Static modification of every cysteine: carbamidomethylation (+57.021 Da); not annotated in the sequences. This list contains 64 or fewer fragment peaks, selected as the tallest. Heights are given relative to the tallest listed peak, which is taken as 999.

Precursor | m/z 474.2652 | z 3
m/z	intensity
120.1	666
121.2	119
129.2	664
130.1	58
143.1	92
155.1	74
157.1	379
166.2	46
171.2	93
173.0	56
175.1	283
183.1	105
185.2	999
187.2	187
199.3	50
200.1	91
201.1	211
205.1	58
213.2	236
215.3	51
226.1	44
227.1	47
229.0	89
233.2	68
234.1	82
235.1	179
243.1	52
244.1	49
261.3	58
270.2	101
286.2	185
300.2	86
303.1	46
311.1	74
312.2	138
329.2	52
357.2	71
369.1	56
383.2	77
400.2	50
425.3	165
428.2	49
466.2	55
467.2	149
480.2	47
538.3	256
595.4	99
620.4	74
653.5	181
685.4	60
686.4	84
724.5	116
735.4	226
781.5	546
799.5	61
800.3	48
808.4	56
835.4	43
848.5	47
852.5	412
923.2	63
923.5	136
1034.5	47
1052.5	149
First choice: VIGVEAAGADLLHR (prob. 0.99)
PTMs: none; Elemental formula: C62H105N19O19; Calculated monoisotopic mass: 1419.7834 Da; Precursor error: -6.8 ppm; Intensity explained: 44%; Backbone bonds with an ion: 12 of 13; Source protein: Threonine dehydratase (AB1Y20_008456, A0AB34IQD1); Measured neutral mass: 1419.774 Da
Peaks accounted for: 157.1 y1-H2O+ or y2++, 175.1 y1+, 185.2 a2+, 213.2 b2+, 270.2 b3+, 312.2 y2+, 425.3 y3+, 538.3 y4+, 653.5 y5+, 724.5 y6+, 781.5 y7+, 852.5 y8+, 923.5 y9+, 1052.5 y10+

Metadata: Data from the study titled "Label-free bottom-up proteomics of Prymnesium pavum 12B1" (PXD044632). Source organism: Prymnesium parvum. Sample conditions: strain: 12B1; material: lyophilized cell pellet; extract: tryptic peptides (urea/SDS lysate). The digest was prepared with trypsin. Spectra from Orbitrap Fusion, fragmentation method HCD. Low-resolution MS/MS; allow 0.5 m/z on fragment masses.